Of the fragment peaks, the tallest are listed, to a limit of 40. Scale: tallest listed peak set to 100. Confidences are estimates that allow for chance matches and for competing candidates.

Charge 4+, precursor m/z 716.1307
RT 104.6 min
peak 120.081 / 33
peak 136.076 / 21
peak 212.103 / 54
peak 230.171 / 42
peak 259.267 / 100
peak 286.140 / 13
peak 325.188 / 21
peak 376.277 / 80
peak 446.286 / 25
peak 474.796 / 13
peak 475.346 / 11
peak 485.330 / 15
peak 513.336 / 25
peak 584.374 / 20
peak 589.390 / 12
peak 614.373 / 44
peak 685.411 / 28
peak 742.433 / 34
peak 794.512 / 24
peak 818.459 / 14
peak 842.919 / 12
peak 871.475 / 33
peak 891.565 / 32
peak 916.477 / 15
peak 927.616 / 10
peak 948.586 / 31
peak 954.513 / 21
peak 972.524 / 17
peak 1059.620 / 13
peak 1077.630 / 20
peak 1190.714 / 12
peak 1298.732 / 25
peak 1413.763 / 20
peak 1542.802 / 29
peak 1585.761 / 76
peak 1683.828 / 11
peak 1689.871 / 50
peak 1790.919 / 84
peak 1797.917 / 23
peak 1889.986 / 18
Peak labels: no assignments
Sequence: unidentified

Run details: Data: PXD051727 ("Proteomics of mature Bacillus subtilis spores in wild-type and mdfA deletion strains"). Species: Bacillus subtilis PY79. Cleavage enzyme: trypsin. What were the spectra measured on? Orbitrap Fusion.